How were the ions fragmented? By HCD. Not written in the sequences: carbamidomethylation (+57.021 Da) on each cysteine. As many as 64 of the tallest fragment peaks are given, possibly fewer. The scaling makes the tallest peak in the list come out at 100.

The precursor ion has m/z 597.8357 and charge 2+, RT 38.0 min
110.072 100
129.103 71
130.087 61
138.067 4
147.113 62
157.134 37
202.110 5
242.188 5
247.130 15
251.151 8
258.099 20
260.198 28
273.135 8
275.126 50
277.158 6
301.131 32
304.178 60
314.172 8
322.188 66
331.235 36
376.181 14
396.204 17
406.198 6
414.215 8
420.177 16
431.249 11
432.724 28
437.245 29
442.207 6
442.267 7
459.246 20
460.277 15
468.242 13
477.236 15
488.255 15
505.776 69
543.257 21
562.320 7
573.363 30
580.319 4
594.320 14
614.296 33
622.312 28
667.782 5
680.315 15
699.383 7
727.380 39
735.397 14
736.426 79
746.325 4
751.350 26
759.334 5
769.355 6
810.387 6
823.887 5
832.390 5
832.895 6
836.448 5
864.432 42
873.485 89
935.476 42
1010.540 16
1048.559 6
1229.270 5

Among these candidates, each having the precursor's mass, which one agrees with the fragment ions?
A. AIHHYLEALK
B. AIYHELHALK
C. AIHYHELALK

A, i.e. AIHHYLEALK. A count of matched b and y ions gives 20 for A, 13 for B and 18 for C.

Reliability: high
Peak annotations:
147.113  y1
260.198  y2
331.235  y3
460.277  y4
573.363  y5
736.426  y6
873.485  y7
437.245  y7++
1010.540  y8
505.776  y8++
562.320  y9++
322.188  b3
459.246  b4
622.312  b5
735.397  b6
864.432  b7
432.724  b7++
935.476  b8
468.242  b8++
1048.559  b9
129.103  y1-H2O
130.087  y1-NH3
242.188  y2-H2O
442.267  y4-H2O
304.178  b3-H2O
157.134  a2
431.249  a4
594.320  a5
836.448  a7
247.130  int(HH-CO)
251.151  int(IH)
273.135  int(HY-CO)
275.126  int(HH)
277.158  int(YL)
301.131  int(HY)
314.172  int(LEA)
406.198  int(YLE)
414.215  int(HYL)
477.236  int(YLEA)
543.257  int(HYLE)
110.072  imm. H